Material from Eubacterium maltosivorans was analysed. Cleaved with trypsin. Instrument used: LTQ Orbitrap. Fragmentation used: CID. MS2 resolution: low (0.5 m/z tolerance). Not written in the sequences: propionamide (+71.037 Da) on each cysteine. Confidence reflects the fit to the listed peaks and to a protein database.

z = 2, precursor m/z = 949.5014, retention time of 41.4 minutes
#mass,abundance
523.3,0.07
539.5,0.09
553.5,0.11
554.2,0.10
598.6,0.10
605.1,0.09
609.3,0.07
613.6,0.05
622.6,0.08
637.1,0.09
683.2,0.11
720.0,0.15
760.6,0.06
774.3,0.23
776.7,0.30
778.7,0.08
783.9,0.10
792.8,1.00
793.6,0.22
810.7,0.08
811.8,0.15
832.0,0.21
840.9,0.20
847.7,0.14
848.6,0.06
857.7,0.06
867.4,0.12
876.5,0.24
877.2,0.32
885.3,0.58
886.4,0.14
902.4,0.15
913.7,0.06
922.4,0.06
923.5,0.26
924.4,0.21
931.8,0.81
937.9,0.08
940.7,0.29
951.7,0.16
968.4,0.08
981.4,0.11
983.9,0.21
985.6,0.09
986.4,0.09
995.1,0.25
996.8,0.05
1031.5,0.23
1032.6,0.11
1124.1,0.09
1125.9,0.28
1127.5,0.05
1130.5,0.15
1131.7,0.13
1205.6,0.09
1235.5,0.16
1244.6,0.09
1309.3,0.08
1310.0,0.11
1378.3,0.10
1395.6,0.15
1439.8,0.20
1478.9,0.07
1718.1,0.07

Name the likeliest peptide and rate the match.
ANEPKDLVEKGQEIEAK
Match confidence: 99%

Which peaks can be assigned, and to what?
mz,ion
774.3,y7
902.4,y8
1031.5,y9
1130.5,y10
622.6,y11^2
792.8,y14^2
913.7,y16^2
867.4,b8
720.0,b13^2
840.9,b15^2
876.5,b16^2
885.3,y8-17
613.6,y11-18^2
523.3,b5-17
637.1,b6-18
968.4,a9
940.7,precursor-18^2
886.4,y8-17+i
1032.6,y9+i
1131.7,y10+i

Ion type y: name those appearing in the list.
y7, y8, y9, y10, y11, y14 and y16.

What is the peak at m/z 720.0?
mz=720.0; ion=b13^2; description=the first 13 residues (ANEPKDLVEKGQE), charge 2+

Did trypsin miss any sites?
Missed after K5 and K10; count 2.

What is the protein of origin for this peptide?
4-hydroxy-3-methylbut-2-enyl diphosphate reductase (ispH, A0A2A5TA71), residues 541 to 557.